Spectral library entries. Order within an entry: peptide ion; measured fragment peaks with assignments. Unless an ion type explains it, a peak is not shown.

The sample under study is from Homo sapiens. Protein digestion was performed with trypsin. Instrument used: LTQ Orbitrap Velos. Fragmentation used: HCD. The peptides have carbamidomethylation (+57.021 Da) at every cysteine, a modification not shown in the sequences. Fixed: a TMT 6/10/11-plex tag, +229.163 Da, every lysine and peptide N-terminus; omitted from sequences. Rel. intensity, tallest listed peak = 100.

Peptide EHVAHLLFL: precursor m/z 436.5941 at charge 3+
110.071 100 immonium H
120.081 70 immonium F
132.102 9 y1
181.108 12 internal-AH-CO
209.103 3 internal-AH
230.170 28 intact tag
248.640 4 b2^2
279.170 5 y2
298.174 6 b3^2
331.217 2 a1
333.692 10 b4^2
359.213 12 b1
402.222 14 b5^2
468.277 4 a2
496.272 38 b2
567.345 9 a3
595.340 34 b3
638.384 3 a4
666.377 68 b4
803.434 3 b5
Reliability: 99%

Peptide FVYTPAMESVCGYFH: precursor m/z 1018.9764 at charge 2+
102.055 2 immonium E
104.053 9 immonium M
110.071 54 immonium H
120.081 16 immonium F
133.043 7 immonium C(cam)
136.076 19 immonium Y
141.102 6 internal-PA-CO
156.077 100 y1
169.097 12 internal-PA
190.065 3 internal-CG-CO
218.059 11 internal-CG
230.170 57 intact tag
252.134 2 internal-TPA-H2O
261.090 5 internal-ME
270.145 3 internal-TPA
285.135 14 y2-H2O
300.138 5 internal-PAM
303.145 25 y2
317.128 2 internal-VCG
330.112 4 internal-MES-H2O
348.122 4 internal-MES
349.244 23 a1
377.239 59 b1
381.123 13 internal-CGY
401.185 5 internal-TPAM
429.180 11 internal-PAME
448.312 14 a2
476.307 48 b2
516.212 4 internal-PAMES
523.230 4 y4
611.375 9 a3
639.371 46 b3
683.261 3 y5
712.423 10 a4
722.407 12 b4-H2O
740.418 51 b4
880.512 7 a6
908.508 33 b6
1039.548 8 b7
1168.590 6 b8
1237.611 5 b9-H2O
1255.620 4 b9
Reliability: 99%